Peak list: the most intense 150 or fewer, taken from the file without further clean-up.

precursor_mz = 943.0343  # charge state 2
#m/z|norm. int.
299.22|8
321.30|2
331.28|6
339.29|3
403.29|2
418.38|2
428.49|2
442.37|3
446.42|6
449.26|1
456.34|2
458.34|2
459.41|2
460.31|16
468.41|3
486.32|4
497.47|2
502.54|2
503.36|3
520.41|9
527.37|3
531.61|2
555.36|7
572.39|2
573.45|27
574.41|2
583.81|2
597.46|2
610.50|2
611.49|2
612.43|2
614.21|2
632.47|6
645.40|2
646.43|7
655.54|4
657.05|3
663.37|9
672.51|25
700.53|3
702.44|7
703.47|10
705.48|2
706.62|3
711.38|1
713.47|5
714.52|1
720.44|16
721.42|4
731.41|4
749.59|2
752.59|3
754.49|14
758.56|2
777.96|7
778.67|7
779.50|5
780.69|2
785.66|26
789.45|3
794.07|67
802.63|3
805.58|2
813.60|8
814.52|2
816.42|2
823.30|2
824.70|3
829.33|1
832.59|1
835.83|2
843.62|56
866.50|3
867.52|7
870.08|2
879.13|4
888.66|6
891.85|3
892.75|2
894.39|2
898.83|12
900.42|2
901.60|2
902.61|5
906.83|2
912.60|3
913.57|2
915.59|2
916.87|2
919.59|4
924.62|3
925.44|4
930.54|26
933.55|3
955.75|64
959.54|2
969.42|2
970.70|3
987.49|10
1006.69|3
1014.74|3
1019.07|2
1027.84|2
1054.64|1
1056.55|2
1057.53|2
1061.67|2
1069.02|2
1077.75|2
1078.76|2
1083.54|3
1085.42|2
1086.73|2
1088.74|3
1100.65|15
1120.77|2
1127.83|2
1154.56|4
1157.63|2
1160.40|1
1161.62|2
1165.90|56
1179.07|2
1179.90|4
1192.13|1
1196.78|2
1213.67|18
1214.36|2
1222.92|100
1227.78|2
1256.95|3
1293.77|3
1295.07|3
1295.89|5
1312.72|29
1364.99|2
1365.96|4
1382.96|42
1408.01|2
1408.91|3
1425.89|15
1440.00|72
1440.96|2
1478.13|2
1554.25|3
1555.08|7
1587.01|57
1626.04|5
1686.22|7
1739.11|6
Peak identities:
ion	m/z
b3	299.22
y3	331.28
y4-H2O	442.37
b4	446.42
y4	460.31
b5	503.36
y5-H2O	555.36
y5	573.45
y5 isotope	574.41
y6-NH3	655.54
b6	663.37
y6	672.51
b7-H2O	702.44
b7	720.44
b7 isotope	721.42
y7	785.66
a8	789.45
y15++	794.07
y16++	843.62
y17++	879.13
y8	898.83
b9-H2O	912.60
b9-H2O isotope	913.57
b9	930.54
y9	955.75
b10	987.49
b11	1100.65
y11	1165.90
b12	1213.67
y12	1222.92
b13	1312.72
y13-NH3	1365.96
y13	1382.96
b14	1425.89
y14	1440.00
y14 isotope	1440.96
b15	1555.08
y15	1587.01
b16	1626.04
Best hit: (cam)-AAVFGC(cam)GPIGLLVIEALK - toss-up, 50%; alternatively something else - toss-up, 50%
Observed mass: 1884.054 Da

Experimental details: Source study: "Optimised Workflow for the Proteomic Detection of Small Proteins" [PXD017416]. The sample originates from Bacillus subtilis subsp. subtilis str. 168. Recorded for this sample: strain: 168 trp+; material: cells; extract: trypsin digest; method: LTQ Orbitrap Elite, CID. Peptides were generated by digestion with trypsin. Fragmentation used: CID. Expect fragment mass errors of up to 0.5 m/z.